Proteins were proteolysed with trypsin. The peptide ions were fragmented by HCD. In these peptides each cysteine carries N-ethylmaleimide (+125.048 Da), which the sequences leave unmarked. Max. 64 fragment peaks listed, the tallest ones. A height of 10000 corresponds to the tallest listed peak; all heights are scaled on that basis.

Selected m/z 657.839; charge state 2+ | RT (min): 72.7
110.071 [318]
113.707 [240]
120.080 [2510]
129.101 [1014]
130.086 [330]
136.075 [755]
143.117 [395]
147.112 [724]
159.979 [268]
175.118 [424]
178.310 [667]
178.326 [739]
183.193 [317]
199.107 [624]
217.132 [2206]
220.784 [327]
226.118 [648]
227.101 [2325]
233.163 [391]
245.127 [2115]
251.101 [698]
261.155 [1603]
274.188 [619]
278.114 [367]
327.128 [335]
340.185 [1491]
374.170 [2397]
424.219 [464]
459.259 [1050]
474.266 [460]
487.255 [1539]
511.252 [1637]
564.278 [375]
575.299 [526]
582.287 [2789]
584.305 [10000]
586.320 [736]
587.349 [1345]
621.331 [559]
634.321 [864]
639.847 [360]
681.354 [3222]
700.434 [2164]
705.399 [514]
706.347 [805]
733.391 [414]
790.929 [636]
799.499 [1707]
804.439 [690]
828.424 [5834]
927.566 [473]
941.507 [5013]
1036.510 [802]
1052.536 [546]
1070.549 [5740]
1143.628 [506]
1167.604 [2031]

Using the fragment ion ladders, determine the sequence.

Precursor m/z = 657.839, charge = 2+, neutral mass = 1313.663 Da.

With water plus a proton (19.018) as the starting point, the y ladder from the C-terminus reads:
y1 147.112: +128.094 = K
y2 261.155: +114.043 = N
y3 424.219: +163.064 = Y
y4 511.252: +87.033 = S
y5 582.287: +71.035 = A
y6 681.354: +99.067 = V
y7 828.424: +147.070 = F
y8 941.507: +113.083 = L/I
y9 1070.549: +129.042 = E
y10 1167.604: +97.055 = P
MH+ - last y ion: 147.07 = F

Reading from the N-terminal end, the b series starts at a proton (1.007):
b2 245.127: +244.120 = perhaps F + P, or L/I + M (order unknown)
b3 374.170: +129.043 = E
b4 487.255: +113.085 = L/I
b5 634.321: +147.066 = F
b6 733.391: +99.070 = V

The match is the peptide FPELFVASYNK. Its calculated mass is 1313.666 Da. Note that the steps do not separate L from I.

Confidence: 0.99
Assignments: 584.31: y10++, 828.42: y7, 1070.55: y9, 941.51: y8, 681.35: y6, 582.29: y5, 120.08: imm(F), 374.17: b3, 227.10: internal PE, 217.13: a2, 245.13: b2, 1167.60: y10, 511.25: y4, 261.16: y2, 487.26: b4, 340.19: internal PEL, 459.26: a4, 129.10: y1-H2O, 634.32: b5, 1036.51: b9-H2O, 136.08: imm(Y), 586.32: internal PELFV, 147.11: y1, 251.10: internal SY, 199.11: internal PE-CO, 1052.54: y9-H2O, 575.30: y10-H2O++, 705.40: a6, 424.22: y3, 733.39: b6, 564.28: y5-H2O, 278.11: internal YN, 130.09: y1-NH3
Further peaks fit a co-eluting peptide: GLDTQVLLAEVR/2 at m/z 657.37, with 175.12: y1, 274.19: y2, 474.27: y4, 587.35: y5, 700.43: y6, 799.50: y7, 927.57: y8, 1143.63: y10